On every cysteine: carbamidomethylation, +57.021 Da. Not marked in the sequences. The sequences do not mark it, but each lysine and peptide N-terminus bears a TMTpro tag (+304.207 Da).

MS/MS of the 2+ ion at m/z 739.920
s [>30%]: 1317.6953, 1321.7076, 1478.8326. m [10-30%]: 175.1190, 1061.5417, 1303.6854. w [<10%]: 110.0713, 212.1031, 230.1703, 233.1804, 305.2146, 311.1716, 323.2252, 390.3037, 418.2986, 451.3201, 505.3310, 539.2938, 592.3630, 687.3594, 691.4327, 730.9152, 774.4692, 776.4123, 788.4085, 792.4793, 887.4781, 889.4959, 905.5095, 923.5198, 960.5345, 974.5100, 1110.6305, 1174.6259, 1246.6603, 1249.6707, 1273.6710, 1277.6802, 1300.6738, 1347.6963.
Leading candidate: LSSVTMPNVAR
P(correct): 99%
Modified residues: only the fixed ones | Molecular formula: C57[13C]7H112N16[15N]2O19S | Calculated monoisotopic mass: 1477.8247 Da | Stretches of unproven order: P7-A10
Fragment assignments:
  175.1190 y1
  305.2146 cleaved tag
  311.1716 internal PNV
  390.3037 a1
  418.2986 b1
  505.3310 b2
  539.2938 y5-NH3
  592.3630 b3
  687.3594 y6
  691.4327 b4
  730.9152 parent-H2O++
  774.4692 b5-H2O
  788.4085 y7
  792.4793 b5
  887.4781 y8
  905.5095 b6-H2O
  923.5198 b6
  974.5100 y9
  1061.5417 y10
  1478.8326 parent

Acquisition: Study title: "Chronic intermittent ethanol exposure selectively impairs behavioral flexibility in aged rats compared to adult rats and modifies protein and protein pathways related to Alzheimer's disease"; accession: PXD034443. The sample material stems from Rattus norvegicus. Sample conditions: material: hippocampus; time: aged (70 weeks old at start); tmt mix: ethanol gavage and water gavage rats; fraction: 12. Proteolysis was carried out with trypsin. The measurements were made on Q Exactive HF.